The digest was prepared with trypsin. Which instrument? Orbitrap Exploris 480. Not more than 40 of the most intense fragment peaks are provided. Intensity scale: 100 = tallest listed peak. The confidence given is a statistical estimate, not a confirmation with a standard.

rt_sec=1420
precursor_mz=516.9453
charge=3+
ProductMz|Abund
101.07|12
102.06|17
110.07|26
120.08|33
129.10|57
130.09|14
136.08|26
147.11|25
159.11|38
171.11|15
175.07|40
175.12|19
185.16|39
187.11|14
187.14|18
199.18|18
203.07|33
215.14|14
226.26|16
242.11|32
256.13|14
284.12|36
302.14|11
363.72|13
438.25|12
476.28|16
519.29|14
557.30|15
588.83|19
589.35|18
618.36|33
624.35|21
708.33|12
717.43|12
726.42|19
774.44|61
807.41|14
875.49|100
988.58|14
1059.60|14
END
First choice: DSVASTITGVVDRTK
Conf.: 99%
Modifications: none
Formula: C64H113N19O25
Monoisotopic mass: 1547.8155 Da
Error: -0.9 ppm
Intensity explained: 62%
Cleavages seen: 10 of 14
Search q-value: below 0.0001
Identified fragments: y1-H2O = 129.10; y1-NH3 = 130.09; y1 = 147.11; int. SV-CO = 159.11; int. VA = 171.11; a2 = 175.07; int. SV = 187.11; int. TI-CO = 187.14; b2 = 203.07; int. TI = 215.14; b3-H2O = 284.12; b3 = 302.14; y8++ = 438.25; y4 = 519.29; y11++ = 588.83; y5 = 618.36; y12++ = 624.35; y6 = 717.43; y7 = 774.44; y8 = 875.49; y9 = 988.58